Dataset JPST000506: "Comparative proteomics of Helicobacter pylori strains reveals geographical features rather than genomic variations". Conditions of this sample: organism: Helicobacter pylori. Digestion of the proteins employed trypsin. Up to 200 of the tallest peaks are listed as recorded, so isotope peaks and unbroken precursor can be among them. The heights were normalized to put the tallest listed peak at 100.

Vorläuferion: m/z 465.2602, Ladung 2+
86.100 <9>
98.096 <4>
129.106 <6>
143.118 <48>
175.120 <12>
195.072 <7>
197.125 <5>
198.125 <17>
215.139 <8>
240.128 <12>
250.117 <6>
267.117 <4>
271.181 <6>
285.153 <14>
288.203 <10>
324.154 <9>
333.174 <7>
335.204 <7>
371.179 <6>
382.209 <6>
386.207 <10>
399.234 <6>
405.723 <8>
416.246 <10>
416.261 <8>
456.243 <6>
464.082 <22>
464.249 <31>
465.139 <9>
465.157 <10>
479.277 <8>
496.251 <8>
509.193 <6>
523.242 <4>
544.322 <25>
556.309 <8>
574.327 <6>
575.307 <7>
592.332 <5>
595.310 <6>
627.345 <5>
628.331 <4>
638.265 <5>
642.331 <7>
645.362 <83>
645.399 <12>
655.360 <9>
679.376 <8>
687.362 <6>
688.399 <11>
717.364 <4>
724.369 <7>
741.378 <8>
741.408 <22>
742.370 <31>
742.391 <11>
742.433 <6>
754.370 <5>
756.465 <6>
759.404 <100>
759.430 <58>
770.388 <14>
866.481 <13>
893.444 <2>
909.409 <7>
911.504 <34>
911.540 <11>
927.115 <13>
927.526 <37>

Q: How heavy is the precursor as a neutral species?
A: Evaluating 2 × (m/z − 1.00728) gives 928.506 Da.

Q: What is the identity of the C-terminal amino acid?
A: Arginine, R.

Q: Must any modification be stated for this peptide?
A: Yes. To report: carbamidomethylation on the N-terminus.

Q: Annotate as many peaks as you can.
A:
| m/z | ion |
|---|---|
| 143.118 | a1 |
| 175.120 | y1 |
| 271.181 | y2-NH3 |
| 285.153 | b2 |
| 288.203 | y2 |
| 386.207 | b3 |
| 399.234 | y3-NH3 |
| 416.261 | y3 |
| 496.251 | b4-H2O |
| 544.322 | y4 |
| 627.345 | y5-H2O |
| 628.331 | y5-NH3 |
| 642.331 | b5 |
| 645.362 | y5 |
| 741.408 | y6-H2O |
| 742.391 | y6-NH3 |
| 759.404 | y6 |

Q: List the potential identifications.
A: [Carbamidomethyl]-INTQQIR (confidence 0.85)

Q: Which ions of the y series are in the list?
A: y1, y2, y3, y4, y5 and y6.

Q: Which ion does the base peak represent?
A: m/z 759.404 is due to y6, that is, the last 6 residues (NTQQIR), charge 1+.

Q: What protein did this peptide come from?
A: Cag pathogenicity island protein (cagA, Q8KZI5, Helicobacter pylori), residues 138 to 144.

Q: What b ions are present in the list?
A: b2, b3 and b5.